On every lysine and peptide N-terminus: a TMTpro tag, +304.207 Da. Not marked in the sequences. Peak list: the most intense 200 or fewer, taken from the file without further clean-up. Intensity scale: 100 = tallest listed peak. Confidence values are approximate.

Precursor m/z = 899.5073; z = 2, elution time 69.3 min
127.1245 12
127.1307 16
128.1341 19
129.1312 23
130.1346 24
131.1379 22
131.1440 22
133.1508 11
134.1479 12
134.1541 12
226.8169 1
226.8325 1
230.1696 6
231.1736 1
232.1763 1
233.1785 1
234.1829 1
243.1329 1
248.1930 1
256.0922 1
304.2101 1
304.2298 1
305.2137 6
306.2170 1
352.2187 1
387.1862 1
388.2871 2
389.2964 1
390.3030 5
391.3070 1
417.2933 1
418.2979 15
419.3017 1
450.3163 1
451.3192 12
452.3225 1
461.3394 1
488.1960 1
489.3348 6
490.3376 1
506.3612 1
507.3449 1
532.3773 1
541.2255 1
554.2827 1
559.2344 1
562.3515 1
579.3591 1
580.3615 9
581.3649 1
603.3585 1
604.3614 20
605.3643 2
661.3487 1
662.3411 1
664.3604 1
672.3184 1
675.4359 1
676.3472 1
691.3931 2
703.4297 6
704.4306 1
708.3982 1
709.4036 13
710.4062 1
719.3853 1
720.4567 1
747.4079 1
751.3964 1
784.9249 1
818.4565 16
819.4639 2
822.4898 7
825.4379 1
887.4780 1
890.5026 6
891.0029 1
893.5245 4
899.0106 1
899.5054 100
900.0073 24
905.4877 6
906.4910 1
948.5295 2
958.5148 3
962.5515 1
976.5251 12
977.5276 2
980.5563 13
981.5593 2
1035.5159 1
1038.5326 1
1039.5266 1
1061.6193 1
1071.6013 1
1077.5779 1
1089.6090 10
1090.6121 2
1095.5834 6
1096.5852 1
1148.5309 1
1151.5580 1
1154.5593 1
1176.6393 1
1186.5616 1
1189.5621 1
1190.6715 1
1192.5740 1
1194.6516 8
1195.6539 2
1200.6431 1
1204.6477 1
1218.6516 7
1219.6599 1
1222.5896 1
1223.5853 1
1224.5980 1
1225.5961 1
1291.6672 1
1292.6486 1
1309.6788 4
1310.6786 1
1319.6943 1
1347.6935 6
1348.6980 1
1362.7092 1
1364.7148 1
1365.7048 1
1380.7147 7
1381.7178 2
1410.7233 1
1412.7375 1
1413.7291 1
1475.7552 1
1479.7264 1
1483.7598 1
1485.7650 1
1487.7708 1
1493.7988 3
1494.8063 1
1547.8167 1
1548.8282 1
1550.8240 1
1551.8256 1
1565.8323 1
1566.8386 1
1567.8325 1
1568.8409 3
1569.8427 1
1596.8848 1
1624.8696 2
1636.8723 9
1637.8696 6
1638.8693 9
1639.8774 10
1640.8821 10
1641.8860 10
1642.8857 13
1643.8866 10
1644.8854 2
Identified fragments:
451.3192,y1 +K
580.3615,y2 +E
709.4036,y3 +E
822.4898,y4 +I
893.5245,y5 +A
980.5563,y6 +S
1095.5834,y7 +D
1194.6516,y8 +V
1309.6788,y9 +D
1380.7147,y10 +A
418.2979,b1 +L
489.3348,b2 +A
604.3614,b3 +D
703.4297,b4 +V
818.4565,b5 +D
905.4877,b6 +S
976.5251,b7 +A
1089.6090,b8 +I
1218.6516,b9 +E
1347.6935,b10 +E
562.3515,y2-H2O
691.3931,y3-H2O
962.5515,y6-H2O
1077.5779,y7-H2O
1176.6393,y8-H2O
1291.6672,y9-H2O
1292.6486,y9-NH3
1362.7092,y10-H2O
887.4780,b6-H2O
958.5148,b7-H2O
1071.6013,b8-H2O
1200.6431,b9-H2O
390.3030,a1
461.3394,a2
675.4359,a4
948.5295,a7
1061.6193,a8
1319.6943,a10
890.5026,parent-H2O^2
899.5054,parent^2
243.1329,internal-IE
387.1862,internal-DSAI
305.2137,intact tag
127.1245,reporter
127.1307,reporter
128.1341,reporter
129.1312,reporter
130.1346,reporter
131.1379,reporter
131.1440,reporter
133.1508,reporter
134.1479,reporter
134.1541,reporter
306.2170,intact tag 13C
391.3070,a1 13C
419.3017,b1 13C
452.3225,y1 13C
490.3376,b2 13C
581.3649,y2 13C
605.3643,b3 13C
704.4306,b4 13C
710.4062,y3 13C
819.4639,b5 13C
891.0029,parent-H2O^2 13C
900.0073,parent^2 13C
906.4910,b6 13C
977.5276,b7 13C
981.5593,y6 13C
1090.6121,b8 13C
1096.5852,y7 13C
1195.6539,y8 13C
1219.6599,b9 13C
1310.6786,y9 13C
1348.6980,b10 13C
1381.7178,y10 13C
Likeliest peptide: LADVDSAIEEK, probability 99%
Modifications: only the fixed ones
Explained intensity: 81%
Protein's organism: Bdellovibrio bacteriovorus

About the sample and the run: The sample comes from Bdellovibrio bacteriovorus HD100. The sample: strain: HD100 and K-12 MG1655; material: cell pellet; genotype: wild type; medium: Ca/HEPES buffer. Protease for the digest: trypsin. Run on Orbitrap Fusion Lumos.